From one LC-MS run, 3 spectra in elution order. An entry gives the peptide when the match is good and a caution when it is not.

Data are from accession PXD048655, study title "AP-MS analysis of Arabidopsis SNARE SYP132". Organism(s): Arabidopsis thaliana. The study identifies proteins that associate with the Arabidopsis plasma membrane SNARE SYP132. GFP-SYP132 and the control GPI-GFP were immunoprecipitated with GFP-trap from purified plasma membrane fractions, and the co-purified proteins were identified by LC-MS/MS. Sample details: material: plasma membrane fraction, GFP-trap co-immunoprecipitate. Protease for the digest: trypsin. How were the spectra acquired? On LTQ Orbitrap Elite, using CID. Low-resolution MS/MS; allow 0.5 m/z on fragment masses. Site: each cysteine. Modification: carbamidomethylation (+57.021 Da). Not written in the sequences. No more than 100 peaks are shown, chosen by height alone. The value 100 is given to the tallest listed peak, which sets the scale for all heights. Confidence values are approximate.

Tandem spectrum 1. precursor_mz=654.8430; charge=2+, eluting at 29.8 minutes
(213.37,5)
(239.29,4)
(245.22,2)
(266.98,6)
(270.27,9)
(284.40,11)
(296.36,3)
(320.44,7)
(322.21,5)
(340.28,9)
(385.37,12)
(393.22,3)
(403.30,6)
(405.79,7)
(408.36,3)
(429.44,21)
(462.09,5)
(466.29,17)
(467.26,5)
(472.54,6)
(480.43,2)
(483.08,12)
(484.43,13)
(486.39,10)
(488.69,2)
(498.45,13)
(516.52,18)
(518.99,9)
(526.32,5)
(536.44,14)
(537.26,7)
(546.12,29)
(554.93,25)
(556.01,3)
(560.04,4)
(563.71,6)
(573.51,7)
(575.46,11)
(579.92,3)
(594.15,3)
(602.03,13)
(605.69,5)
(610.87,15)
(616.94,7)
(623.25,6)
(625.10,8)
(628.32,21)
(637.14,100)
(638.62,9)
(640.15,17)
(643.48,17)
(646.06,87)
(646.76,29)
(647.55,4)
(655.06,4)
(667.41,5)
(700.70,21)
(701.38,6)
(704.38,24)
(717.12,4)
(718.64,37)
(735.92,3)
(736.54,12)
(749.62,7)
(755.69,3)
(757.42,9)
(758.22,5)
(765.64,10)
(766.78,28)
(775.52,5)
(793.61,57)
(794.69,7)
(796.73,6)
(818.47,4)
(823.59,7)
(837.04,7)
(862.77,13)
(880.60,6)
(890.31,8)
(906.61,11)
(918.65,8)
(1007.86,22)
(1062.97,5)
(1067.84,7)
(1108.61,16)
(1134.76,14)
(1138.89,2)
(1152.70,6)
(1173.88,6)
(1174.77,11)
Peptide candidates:
  VTTTIGYGSPNKA (99%)
Formula: C57H93N15O20 | Intensity explained: 35% | Observed mass: 1307.671 Da
Explained peaks:
- 429.44: y4
- 793.61: y8
- 906.61: y9
- 1108.61: y11
- 554.93: y11++
- 403.30: b4
- 880.60: b9
- 546.12: y11-H2O++
- 284.40: b3-H2O
- 385.37: b4-H2O
- 718.64: b7-H2O
- 765.64: a8
- 498.45: b5-H2O or y5-H2O
- 516.52: b5 or y5
- 736.54: y7 or b7
- 646.06: parent-H2O++
- 794.69: y8 isotope

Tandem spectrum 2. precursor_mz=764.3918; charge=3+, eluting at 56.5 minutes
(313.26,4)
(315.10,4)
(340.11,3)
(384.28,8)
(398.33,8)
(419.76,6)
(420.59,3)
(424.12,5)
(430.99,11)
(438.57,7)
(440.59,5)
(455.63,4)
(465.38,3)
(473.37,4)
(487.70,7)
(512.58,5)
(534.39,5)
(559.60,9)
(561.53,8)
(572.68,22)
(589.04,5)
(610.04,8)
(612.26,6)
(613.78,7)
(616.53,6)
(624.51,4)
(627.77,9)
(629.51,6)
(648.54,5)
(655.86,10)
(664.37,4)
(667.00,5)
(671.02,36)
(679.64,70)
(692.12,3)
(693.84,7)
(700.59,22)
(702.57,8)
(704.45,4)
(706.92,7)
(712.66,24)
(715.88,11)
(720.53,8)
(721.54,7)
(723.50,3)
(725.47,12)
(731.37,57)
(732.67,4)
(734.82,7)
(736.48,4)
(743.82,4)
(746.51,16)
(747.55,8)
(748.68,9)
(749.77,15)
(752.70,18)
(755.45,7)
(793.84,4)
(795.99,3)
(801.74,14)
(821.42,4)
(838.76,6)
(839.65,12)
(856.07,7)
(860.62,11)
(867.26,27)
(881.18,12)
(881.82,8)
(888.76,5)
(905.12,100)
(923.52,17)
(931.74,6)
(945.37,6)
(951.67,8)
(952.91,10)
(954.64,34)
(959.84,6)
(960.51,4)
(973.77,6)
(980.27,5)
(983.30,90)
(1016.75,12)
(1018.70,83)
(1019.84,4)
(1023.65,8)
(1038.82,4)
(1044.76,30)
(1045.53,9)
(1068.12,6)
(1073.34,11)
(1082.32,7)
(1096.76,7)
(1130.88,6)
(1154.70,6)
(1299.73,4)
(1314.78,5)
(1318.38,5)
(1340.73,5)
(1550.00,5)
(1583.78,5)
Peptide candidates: no peptide assigned
Observed mass: 2290.154 Da

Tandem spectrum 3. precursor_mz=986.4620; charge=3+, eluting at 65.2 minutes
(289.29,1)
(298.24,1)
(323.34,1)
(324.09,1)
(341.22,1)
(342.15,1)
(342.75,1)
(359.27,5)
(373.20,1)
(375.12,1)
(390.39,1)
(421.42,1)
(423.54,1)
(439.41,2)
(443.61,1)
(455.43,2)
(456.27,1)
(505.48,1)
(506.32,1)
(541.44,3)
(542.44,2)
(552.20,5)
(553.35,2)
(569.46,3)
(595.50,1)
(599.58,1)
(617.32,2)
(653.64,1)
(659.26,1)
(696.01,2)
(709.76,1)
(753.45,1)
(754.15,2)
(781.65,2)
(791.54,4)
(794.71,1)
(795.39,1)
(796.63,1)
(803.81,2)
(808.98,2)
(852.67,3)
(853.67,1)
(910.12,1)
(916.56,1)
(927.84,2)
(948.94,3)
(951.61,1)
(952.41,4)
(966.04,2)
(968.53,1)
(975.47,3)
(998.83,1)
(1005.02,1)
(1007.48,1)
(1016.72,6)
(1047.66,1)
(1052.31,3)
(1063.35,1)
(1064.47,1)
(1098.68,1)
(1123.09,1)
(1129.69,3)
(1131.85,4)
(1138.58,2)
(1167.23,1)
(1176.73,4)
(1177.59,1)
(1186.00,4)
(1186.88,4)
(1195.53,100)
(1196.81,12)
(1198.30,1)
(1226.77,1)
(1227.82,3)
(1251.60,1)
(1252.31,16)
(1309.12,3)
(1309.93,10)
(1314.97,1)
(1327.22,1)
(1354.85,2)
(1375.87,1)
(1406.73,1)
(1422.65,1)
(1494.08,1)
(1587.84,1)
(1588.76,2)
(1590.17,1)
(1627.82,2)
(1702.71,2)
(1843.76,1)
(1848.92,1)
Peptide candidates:
  NPEDIPW[Trp->Kynurenin]AEAGADYVVESTGVFTDKDK (35%)
Observed mass: 2956.364 Da
Explained peaks:
- 455.43: y8++
- 1195.53: y22++
- 1309.12: y24++
- 569.46: b5
- 1176.73: b22++
- 1186.00: y22-H2O++
- 552.20: b5-NH3
- 553.35: b5-NH3 isotope